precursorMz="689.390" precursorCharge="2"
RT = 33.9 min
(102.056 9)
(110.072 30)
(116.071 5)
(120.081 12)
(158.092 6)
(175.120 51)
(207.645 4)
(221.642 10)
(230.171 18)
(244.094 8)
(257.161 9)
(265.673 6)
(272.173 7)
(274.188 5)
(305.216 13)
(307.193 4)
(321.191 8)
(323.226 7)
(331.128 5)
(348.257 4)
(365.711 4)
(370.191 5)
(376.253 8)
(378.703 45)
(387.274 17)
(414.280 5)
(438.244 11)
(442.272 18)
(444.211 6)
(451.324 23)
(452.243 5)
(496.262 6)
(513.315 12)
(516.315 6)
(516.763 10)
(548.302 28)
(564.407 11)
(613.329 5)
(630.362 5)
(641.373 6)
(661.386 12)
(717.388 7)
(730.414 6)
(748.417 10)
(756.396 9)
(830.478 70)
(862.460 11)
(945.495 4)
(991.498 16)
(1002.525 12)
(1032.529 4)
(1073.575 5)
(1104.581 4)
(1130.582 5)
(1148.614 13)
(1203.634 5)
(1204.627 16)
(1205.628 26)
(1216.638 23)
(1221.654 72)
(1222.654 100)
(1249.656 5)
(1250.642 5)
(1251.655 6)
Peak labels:
y7: 830.478
y1: 175.120
b3: 548.302
y3: 387.274
b7: 991.498
whole tag: 305.216
b4: 661.386
y9: 1002.525
b6: 862.460
b5: 748.417
imm E: 102.056
y2-17: 257.161
b1: 376.253
y6: 717.388
y1-17: 158.092
int(LSNE): 444.211
b5-18: 730.414
y4: 516.315
int(SNE): 331.128
y2: 274.188
y5: 630.362
y5-17: 613.329
a1: 348.257
y8: 945.495
b8: 1104.581
Candidates, best first:
1. [+304.2071]-AGDLSNELVR | 99%
Bonds covered: 9 of 9 | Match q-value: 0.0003 | Source protein: Tensin-3 (Tns3, Q5SSZ5) | Position in protein: 1221-1230 | Taxon: Mus musculus

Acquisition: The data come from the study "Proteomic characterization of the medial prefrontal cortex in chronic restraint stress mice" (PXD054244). Organism: Mus musculus. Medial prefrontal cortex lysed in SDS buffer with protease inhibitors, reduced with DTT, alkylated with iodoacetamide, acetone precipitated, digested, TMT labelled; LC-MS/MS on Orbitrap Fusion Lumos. Sample details: material: medial prefrontal cortex. Proteins were proteolysed with trypsin. Note that the instrument was Orbitrap Fusion Lumos.